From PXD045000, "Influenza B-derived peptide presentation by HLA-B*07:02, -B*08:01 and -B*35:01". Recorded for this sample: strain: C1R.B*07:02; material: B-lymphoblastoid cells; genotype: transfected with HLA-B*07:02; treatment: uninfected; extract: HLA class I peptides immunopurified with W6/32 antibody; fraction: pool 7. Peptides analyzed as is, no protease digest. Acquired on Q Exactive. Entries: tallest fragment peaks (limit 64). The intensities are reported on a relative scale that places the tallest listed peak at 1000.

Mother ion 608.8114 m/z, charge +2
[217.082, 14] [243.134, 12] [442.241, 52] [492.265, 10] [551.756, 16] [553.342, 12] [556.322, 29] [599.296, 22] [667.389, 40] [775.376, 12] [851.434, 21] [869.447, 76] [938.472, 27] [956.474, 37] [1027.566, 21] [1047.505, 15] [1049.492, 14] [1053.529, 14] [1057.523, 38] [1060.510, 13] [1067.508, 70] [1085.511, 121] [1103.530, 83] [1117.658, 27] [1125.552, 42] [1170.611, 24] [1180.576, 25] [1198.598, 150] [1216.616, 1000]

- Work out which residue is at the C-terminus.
  L/I (leucine or isoleucine).

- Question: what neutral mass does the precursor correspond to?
  The m/z less the proton mass (1.00728), all multiplied by 2, is 1215.608 Da.

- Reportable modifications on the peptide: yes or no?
  No, nothing to report.

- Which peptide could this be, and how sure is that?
  - RPSTPKSDSEL	very strong, 99%

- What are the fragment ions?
  1216.62	precursor+
1085.51	b10+
869.45	b8+
1067.51	b10-H2O+
442.24	b4+
667.39	b6+
1057.52	a10+
956.47	b9+
938.47	b9-H2O+
851.43	b8-H2O+
1060.51	y10+
775.38	y7+
243.13	y2-H2O+

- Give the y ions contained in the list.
  y7 and y10.

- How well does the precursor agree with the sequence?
  theoretical_mz=608.8120; error=-1.1 ppm.

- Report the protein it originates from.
  Phosphatidate phosphatase LPIN1 (LPIN1, Q14693), residues 246 to 256.

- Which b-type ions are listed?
  b4, b6, b8, b9 and b10.